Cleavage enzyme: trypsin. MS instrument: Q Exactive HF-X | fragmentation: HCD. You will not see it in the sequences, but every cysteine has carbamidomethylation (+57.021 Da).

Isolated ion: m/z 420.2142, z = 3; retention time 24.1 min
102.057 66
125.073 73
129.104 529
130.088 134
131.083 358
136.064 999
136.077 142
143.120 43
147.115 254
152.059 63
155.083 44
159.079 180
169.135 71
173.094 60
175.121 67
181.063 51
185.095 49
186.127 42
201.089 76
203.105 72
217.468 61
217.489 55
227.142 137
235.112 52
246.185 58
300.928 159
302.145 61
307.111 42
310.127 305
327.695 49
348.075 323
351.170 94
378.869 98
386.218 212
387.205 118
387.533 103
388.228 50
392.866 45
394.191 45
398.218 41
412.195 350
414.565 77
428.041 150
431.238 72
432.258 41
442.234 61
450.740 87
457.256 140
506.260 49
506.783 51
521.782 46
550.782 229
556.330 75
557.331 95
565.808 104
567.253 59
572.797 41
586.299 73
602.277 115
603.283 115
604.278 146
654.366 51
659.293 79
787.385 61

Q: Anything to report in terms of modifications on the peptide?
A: No.

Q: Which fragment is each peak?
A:
mz,ion
147.115,y1 +K
659.293,y5
787.385,y6 +K
450.740,y7²⁺ +I
550.782,y9²⁺ +AE
586.299,y10²⁺ +A
159.079,b2 +SA
129.104,y1-H2O
130.088,y1-NH3
506.260,y8-H2O²⁺
131.083,a2
102.057,immonium E

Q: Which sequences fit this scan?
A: SAAEIKHDMEK (confident, 99%)
Another precursor seems to contribute: RPGSM(+15.99)GPVAPNR (3+, m/z 418.89): y1 175.121, y3 386.218, b4 398.218, y4 457.256, y5 556.330, b6 602.277